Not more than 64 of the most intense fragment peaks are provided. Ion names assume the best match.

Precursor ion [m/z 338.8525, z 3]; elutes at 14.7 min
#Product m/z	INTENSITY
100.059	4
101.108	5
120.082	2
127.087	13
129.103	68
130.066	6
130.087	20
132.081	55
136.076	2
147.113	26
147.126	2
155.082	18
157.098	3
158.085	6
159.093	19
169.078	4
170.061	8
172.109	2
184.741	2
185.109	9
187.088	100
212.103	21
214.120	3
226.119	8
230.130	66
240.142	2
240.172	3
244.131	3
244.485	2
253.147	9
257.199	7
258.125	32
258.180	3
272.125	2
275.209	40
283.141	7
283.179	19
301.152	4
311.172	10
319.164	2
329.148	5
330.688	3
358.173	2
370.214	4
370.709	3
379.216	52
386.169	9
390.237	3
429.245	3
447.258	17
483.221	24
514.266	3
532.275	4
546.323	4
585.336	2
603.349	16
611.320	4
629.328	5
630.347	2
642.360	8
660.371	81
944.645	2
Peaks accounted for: 147.113 (y1), 275.209 (y2), 390.237 (y3), 447.258 (y4), 546.323 (y5), 603.349 (y6), 660.371 (y7), 330.688 (y7^2), 379.216 (y8^2), 253.147 (y8^3), 258.125 (b2), 129.103 (y1-H2O), 130.087 (y1-NH3), 257.199 (y2-H2O), 258.180 (y2-NH3), 429.245 (y4-H2O), 585.336 (y6-H2O), 642.360 (y7-H2O), 370.214 (y8-H2O^2), 230.130 (a2), 127.087 (internal-PG-CO), 155.082 (internal-PG), 157.098 (internal-GV), 212.103 (internal-PGG), 214.120 (internal-GGV), 244.131 (internal-DK), 272.125 (internal-VGD), 301.152 (internal-GDK), 311.172 (internal-PGGV), 329.148 (internal-GVGD), 483.221 (internal-PGGVGD), 101.108 (Imm-K), 159.093 (Imm-W)
Possible identities: {"AWPGGVGDKK": "secure, 99%"}
Modifications: none; Theoretical neutral mass: 1013.5294 Da; Precursor error: +6.1 ppm; Bond coverage: 8 of 9; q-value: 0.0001; Protein: Branched-chain-amino-acid aminotransferase, mitochondrial (BAT1, P38891); Residues: 210-219; Order taken from the database: A1-W2

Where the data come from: Taxon: Saccharomyces cerevisiae. Experimental condition: material: mitochondria; genotype: wild type; method: Orbitrap Exploris 480, DDA positive mode. Cleavage enzyme: trypsin. Ions fragmented via HCD.